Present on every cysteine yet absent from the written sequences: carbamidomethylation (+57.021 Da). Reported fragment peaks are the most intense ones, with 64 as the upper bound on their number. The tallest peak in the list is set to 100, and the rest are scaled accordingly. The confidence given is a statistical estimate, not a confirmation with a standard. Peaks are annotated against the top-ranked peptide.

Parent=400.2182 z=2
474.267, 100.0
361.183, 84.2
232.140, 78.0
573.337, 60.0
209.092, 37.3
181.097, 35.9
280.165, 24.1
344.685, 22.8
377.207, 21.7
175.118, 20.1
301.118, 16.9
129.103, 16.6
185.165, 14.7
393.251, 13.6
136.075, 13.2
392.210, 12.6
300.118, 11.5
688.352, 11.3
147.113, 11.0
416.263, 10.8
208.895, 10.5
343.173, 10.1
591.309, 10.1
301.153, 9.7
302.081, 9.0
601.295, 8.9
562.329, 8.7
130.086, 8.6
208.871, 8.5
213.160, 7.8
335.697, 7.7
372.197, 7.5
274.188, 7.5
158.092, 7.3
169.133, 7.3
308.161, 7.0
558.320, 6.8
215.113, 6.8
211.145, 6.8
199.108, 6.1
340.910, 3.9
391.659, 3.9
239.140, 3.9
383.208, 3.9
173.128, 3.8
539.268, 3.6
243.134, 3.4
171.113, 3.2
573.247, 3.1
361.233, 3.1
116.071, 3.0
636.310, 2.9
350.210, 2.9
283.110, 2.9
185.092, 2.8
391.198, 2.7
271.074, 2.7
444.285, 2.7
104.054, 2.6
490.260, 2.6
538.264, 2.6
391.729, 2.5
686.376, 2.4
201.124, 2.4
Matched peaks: 175.118 = y1, 232.140 = y2, 361.183 = y3, 474.267 = y4, 573.337 = y5, 335.697 = y6²⁺, 158.092 = y1-NH3, 215.113 = y2-NH3, 343.173 = y3-H2O, 209.092 = b2-H2O, 308.161 = b3-H2O, 199.108 = a2, 185.165 = VL-CO internal, 213.160 = VL internal, 243.134 = LE internal
Likeliest peptide: EPVLEGR - 0.99
Mods: none | Elemental formula: C34H58N10O12 | Calculated mass: 798.4236 Da | Share of listed intensity explained: 53% | Source protein: LD-carboxypeptidase (BSQ49_02060, A0A3Q8CCA9) | Species: Liquorilactobacillus hordei | Order not fixed by the main ion series: none

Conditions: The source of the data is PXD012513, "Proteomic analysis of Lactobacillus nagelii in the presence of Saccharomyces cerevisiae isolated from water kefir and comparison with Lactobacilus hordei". The protein sample was treated with trypsin for digestion. Note that the data were acquired on Q Exactive HF with HCD fragmentation.